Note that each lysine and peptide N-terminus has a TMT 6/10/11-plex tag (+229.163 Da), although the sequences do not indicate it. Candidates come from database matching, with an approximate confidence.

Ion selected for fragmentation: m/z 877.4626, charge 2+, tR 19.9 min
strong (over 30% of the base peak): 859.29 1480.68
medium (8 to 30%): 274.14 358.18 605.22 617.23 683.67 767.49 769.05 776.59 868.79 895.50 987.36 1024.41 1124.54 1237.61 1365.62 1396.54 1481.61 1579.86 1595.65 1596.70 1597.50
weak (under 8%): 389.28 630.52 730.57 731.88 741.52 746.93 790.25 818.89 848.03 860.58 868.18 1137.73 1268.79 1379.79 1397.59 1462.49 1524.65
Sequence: QQMLEQHLQDVR [0.99]
Modified residues: only the fixed ones; Molecular formula: C71[13C]4H125N22[15N]O23S; Matched intensity: 73%; Bonds covered: 11 of 11; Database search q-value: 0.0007; Precursor neutral mass: 1752.911 Da; Order not shown by the fragments: none
Annotated peaks:
mz,ion
274.14,y2 +VR
389.28,y3 +D
630.52,y5 +LQ
767.49,y6 +H
895.50,y7 +Q
1024.41,y8 +E
1137.73,y9 +L
1268.79,y10 +M
1396.54,y11 +Q
358.18,b1 +Q
617.23,b3 +QM
730.57,b4 +L
859.29,b5 +E
987.36,b6 +Q
1124.54,b7 +H
1237.61,b8 +L
1365.62,b9 +Q
683.67,b9++
1480.68,b10 +D
1579.86,b11 +V
1379.79,y11-NH3
1462.49,b10-H2O
1397.59,y11 iso1
1481.61,b10 iso1

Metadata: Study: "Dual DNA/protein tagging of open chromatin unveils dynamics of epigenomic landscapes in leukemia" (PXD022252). Organism: Homo sapiens. Conditions of this sample: material: nuclear lysate; extract: streptavidin enrichment of biotin-tagged chromatin proteins. The protein sample was treated with trypsin for digestion. Fragmentation: CID; instrument: LTQ Orbitrap. Low-resolution MS/MS; allow 0.5 m/z on fragment masses.